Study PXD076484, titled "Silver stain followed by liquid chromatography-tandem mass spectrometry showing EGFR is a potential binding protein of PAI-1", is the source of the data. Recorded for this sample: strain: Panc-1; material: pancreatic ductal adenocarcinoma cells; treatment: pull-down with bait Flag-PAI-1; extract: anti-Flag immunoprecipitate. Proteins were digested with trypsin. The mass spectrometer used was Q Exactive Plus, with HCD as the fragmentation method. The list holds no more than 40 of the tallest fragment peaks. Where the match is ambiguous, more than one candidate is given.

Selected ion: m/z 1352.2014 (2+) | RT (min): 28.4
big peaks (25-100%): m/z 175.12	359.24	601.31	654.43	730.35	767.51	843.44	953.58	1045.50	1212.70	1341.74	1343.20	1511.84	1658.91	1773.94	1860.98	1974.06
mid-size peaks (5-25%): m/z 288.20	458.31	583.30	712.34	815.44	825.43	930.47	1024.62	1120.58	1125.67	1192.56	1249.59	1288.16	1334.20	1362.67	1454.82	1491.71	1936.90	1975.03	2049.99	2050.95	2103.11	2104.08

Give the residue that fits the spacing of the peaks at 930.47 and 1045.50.
The spacing comes out at 115.03. That corresponds to aspartate (D), residue mass 115.03.

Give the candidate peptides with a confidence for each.
KTFSHELSDFGLESTAGEIPVVAIR (almost certain)

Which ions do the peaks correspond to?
{"175.12": "y1", "288.20": "y2", "359.24": "y3", "458.31": "y4", "583.30": "b5-H2O", "601.31": "b5", "654.43": "y6", "712.34": "b6-H2O", "730.35": "b6", "767.51": "y7", "815.44": "a7", "825.43": "b7-H2O", "843.44": "b7", "930.47": "b8", "953.58": "y9", "1024.62": "y10", "1045.50": "b9", "1120.58": "y21++", "1125.67": "y11", "1192.56": "b10", "1212.70": "y12", "1249.59": "b11", "1288.16": "y24++", "1341.74": "y13", "1343.20": "prec-H2O++", "1362.67": "b12", "1454.82": "y14", "1491.71": "b13", "1511.84": "y15", "1658.91": "y16", "1773.94": "y17", "1860.98": "y18", "1936.90": "b18", "1974.06": "y19", "2049.99": "b19", "2103.11": "y20"}